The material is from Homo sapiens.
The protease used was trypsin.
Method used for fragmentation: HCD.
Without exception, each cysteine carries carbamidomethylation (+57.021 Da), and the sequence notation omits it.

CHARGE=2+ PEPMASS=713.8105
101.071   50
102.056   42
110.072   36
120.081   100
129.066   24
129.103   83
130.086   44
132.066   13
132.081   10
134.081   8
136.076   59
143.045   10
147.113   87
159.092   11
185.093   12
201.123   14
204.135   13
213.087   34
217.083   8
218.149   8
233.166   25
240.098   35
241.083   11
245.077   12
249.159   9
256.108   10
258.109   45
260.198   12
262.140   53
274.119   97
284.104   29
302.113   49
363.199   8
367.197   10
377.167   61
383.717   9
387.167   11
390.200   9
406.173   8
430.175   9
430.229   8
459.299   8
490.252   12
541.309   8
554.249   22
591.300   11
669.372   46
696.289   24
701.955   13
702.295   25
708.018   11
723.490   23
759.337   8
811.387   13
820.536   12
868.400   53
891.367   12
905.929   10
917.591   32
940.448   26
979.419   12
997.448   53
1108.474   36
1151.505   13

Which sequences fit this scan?
DWQEGGYTIN[+0.9840]DK
Est. probability: 0.99

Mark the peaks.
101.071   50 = imm Q
102.056   42 = imm E
110.072   36 = unknown
120.081   100 = unknown
129.066   24 = unknown
129.103   83 = y1-H2O
130.086   44 = y1-NH3
132.066   13 = unknown
132.081   10 = unknown
134.081   8 = unknown
136.076   59 = imm Y
143.045   10 = unknown
147.113   87 = y1
159.092   11 = imm W
185.093   12 = unknown
201.123   14 = unknown
204.135   13 = unknown
213.087   34 = unknown
217.083   8 = unknown
218.149   8 = unknown
233.166   25 = unknown
240.098   35 = internal QE-H2O
241.083   11 = unknown
245.077   12 = unknown
249.159   9 = unknown
256.108   10 = unknown
258.109   45 = internal QE
260.198   12 = unknown
262.140   53 = y2
274.119   97 = a2
284.104   29 = b2-H2O
302.113   49 = b2
363.199   8 = unknown
367.197   10 = unknown
377.167   61 = y3
383.717   9 = unknown
387.167   11 = unknown
390.200   9 = unknown
406.173   8 = unknown
430.175   9 = b3
430.229   8 = unknown
459.299   8 = unknown
490.252   12 = y4
541.309   8 = unknown
554.249   22 = y10-H2O++
591.300   11 = y5
669.372   46 = unknown
696.289   24 = unknown
701.955   13 = unknown
702.295   25 = unknown
708.018   11 = unknown
723.490   23 = unknown
759.337   8 = unknown
811.387   13 = y7
820.536   12 = unknown
868.400   53 = y8
891.367   12 = unknown
905.929   10 = unknown
917.591   32 = unknown
940.448   26 = unknown
979.419   12 = unknown
997.448   53 = y9
1108.474   36 = y10-NH3
1151.505   13 = unknown

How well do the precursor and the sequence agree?
The theoretical value, m/z 713.8097, yields a relative error of +1.1 ppm.

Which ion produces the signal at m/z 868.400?
The m/z 868.400 peak is y8, meaning the last 8 residues (GGYTINDK), charge 1+.

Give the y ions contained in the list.
y1, y2, y3, y4, y5, y7, y8 and y9.

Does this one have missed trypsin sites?
No site was missed.